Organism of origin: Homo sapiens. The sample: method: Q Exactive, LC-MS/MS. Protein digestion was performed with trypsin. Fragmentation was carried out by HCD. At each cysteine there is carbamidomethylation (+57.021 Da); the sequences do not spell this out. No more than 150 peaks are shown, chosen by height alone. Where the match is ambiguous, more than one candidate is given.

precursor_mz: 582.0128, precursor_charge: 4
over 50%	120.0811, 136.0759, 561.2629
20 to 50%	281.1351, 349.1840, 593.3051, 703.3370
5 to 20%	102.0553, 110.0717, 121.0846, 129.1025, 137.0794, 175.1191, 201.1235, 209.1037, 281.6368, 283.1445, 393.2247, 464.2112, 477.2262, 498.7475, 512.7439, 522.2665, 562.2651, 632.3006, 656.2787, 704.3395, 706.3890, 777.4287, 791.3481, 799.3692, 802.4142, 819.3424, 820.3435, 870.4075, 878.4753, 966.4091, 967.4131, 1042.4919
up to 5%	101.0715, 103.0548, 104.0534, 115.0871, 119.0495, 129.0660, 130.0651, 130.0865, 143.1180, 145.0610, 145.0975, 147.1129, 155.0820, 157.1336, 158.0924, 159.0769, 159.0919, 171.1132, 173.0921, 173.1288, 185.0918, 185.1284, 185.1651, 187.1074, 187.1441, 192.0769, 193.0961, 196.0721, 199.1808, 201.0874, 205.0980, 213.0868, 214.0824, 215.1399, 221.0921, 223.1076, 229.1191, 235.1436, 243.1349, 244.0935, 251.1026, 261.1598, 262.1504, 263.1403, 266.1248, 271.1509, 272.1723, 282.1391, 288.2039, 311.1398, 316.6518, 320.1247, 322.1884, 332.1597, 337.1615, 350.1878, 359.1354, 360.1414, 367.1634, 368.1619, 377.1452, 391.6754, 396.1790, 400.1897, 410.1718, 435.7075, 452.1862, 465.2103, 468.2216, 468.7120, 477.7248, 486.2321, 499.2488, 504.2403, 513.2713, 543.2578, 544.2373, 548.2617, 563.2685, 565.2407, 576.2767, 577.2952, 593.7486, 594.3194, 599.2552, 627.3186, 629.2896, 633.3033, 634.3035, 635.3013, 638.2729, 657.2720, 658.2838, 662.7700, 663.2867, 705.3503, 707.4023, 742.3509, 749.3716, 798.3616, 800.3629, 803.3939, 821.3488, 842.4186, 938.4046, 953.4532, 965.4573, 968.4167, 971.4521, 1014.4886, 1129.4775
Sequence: AHQDFGYFYGSSYVAAPDSSR, high
Mods: none
Molecular formula: C105H141N27O34
Calculated monoisotopic mass: 2324.0134 Da
Mass error: +3.7 ppm
Matched intensity: 64%
Protein: Beta-ureidopropionase (UPB1, Q9UBR1)
Taxon: Homo sapiens
Precursor neutral mass: 2324.022 Da
Residues whose order the peaks leave open: A1-H2, S11-Y13
Fragment ions:
imm. Y 136.0759
imm. F 120.0811
y5 561.2629
y5++ 281.1351
y7 703.3370
y3 349.1840
b7 819.3424
y6 632.3006
y1 175.1191
b8 966.4091
y4 464.2112
y5 M+1 562.2651
b6 656.2787
imm. H 110.0717
y7 M+1 704.3395
imm. Y M+1 137.0794
b7 M+1 820.3435
y5++ M+1 281.6368
y8 802.4142
internal YF-CO 283.1445
b2 209.1037
b8 M+1 967.4131
imm. F M+1 121.0846
a7 791.3481
y6 M+1 633.3033
internal GY 221.0921
internal SY 251.1026
y5-NH3 544.2373
internal YV-CO 235.1436
internal PD 213.0868
y3 M+1 350.1878
y1-NH3 158.0924
internal SY-CO 223.1076
y5 M+2 563.2685
internal YF 311.1398
internal VA 171.1132
y3-NH3 332.1597
internal VA-CO 143.1180
y4 M+1 465.2103
b3 337.1615
b7++ 410.1718
b4 452.1862
y6++ 316.6518
internal DFG 320.1247
b10++ 593.7486
imm. Q 101.0715
internal GY-CO 193.0961
internal PD-CO 185.0918
b5 599.2552
y6 M+2 634.3035
b9++ 565.2407
b7 M+2 821.3488
internal FGY 368.1619
b8 M+2 968.4167
internal HQ 266.1248
y5++ M+2 282.1391
internal YV 263.1403
y5-H2O 543.2578
y2 262.1504
b9 1129.4775
internal GS 145.0610
internal FG 205.0980
internal QD 244.0935
b6-H2O 638.2729